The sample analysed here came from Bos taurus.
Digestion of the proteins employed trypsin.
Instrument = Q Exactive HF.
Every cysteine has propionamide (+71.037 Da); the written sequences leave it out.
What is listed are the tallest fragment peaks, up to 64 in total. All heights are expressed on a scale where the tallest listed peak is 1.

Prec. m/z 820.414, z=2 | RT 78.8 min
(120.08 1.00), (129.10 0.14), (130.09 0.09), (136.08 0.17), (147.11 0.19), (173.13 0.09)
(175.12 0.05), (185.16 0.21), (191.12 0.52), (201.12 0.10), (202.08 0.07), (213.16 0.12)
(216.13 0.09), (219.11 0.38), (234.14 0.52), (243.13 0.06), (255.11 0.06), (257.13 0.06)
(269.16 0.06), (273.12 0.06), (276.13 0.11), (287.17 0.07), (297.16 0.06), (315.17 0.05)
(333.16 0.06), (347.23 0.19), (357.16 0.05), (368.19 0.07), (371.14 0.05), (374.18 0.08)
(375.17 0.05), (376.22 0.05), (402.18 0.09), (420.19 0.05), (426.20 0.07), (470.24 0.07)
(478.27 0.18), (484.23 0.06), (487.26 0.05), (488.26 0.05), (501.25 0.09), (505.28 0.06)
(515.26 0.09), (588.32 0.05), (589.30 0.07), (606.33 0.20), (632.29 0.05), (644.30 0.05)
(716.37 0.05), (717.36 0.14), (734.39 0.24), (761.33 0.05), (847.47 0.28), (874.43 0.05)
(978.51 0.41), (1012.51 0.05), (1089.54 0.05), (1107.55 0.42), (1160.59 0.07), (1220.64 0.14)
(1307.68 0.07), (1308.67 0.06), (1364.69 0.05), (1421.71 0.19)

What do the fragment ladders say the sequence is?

The precursor m/z of 820.414 at charge 2+ translates to a neutral mass of 1638.813 Da.

Series: y; read from: C-terminus; start: water plus a proton (19.018):
y1 147.11: +128.09 = K
y2 234.14: +87.03 = S
y3 347.23: +113.09 = L/I
y4 478.27: +131.04 = M
y5 606.33: +128.06 = Q
y6 734.39: +128.06 = Q
y7 847.47: +113.08 = L/I
y8 978.51: +131.04 = M
y9 1107.55: +129.04 = E
y10 1220.64: +113.09 = L/I
y11 1307.68: +87.04 = S
y12 1364.69: +57.01 = G
y13 1421.71: +57.02 = G
Whole peptide (MH+) minus the last y ion: 218.11 = a mass that would fit A + F

b series read N-terminus first; origin at a proton (1.007):
b2 219.11: +218.10 = a mass that would fit A + F
b3 276.13: +57.02 = G
b4 333.16: +57.03 = G
b5 420.19: +87.03 = S

The steps fix <218.10>GGSLEMLQQMLSK, where a mass stands for residues that they leave open. L stands for leucine or isoleucine, which have the same mass.

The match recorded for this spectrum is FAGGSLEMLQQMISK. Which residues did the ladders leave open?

The gap of 218.10 is FA, calculated 218.106.
Total: 1638.811 Da calculated, 1638.813 Da from the precursor.

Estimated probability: 99%
Fragment assignments: Imm-F 120.08, y1-H2O 129.10, y1-NH3 130.09, y1 147.11, internal-SL-CO 173.13, a2 191.12, internal-SL 201.12, internal-GGS 202.08, y2-H2O 216.13, b2 219.11, y2 234.14, internal-LE 243.13, internal-QQ 257.13, internal-AGGS 273.12, b3 276.13, internal-GGSL 315.17, b4 333.16, y3 347.23, b5-H2O 402.18, b5 420.19, y4 478.27, internal-MLQQ 501.25, b6-H2O 515.26, y5-H2O 588.32, y5-NH3 589.30, y5 606.33, b7-H2O 644.30, y6-NH3 717.36, y6 734.39, y7 847.47, y8 978.51, y9-H2O 1089.54, y9 1107.55, y10 1220.64, y11 1307.68, y12 1364.69, y13 1421.71